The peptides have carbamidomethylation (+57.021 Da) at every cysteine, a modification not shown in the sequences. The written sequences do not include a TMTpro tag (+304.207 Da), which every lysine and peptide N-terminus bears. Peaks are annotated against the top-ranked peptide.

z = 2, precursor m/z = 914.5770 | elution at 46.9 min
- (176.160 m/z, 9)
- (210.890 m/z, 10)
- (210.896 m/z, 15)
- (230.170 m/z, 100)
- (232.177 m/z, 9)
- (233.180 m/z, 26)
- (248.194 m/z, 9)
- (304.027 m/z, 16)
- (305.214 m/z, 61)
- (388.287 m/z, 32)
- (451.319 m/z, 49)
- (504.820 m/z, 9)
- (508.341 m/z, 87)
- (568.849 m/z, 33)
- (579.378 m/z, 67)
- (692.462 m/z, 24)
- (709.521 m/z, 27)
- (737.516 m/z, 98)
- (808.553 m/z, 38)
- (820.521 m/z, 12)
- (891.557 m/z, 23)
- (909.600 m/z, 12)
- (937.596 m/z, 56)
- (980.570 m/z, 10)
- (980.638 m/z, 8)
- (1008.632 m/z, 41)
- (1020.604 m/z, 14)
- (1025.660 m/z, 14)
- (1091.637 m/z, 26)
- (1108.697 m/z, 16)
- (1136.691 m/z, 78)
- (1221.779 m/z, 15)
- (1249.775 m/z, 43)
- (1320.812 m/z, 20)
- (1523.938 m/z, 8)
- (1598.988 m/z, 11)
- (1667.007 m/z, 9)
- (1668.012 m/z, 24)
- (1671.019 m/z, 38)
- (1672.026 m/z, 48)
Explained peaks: {"451.319": "y1+ +K", "508.341": "y2+ +G", "579.378": "y3+ +A", "692.462": "y4+ +I", "820.521": "y5+ +Q", "891.557": "y6+ +A", "1020.604": "y7+ +E", "1091.637": "y8+ +A", "737.516": "b1+ +K", "808.553": "b2+ +A", "937.596": "b3+ +E", "1008.632": "b4+ +A", "504.820": "b4++", "1136.691": "b5+ +Q", "568.849": "b5++", "1249.775": "b6+ +I", "1320.812": "b7+ +A", "709.521": "a1+", "909.600": "a3+", "980.638": "a4+", "1108.697": "a5+", "1221.779": "a6+", "305.214": "whole tag"}
Candidates, best first:
* KAEAQIAGK (confidence 99%)
Modifications: only the fixed ones | Elemental formula: C63[13C]21H145N15[15N]6O22 | Theoretical neutral mass: 1827.1400 Da | Share of listed intensity explained: 69% | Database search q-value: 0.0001 | Observed mass: 1827.139 Da | Residues whose order the peaks leave open: none

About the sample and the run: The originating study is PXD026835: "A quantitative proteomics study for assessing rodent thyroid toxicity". The sample was prepared from Rattus norvegicus. Experimental condition: strain: Wistar (RjHan:WI), male; material: liver; fraction: 2. The peptides result from digestion with trypsin. The instrument in this experiment was Q Exactive HF; ions were fragmented by HCD.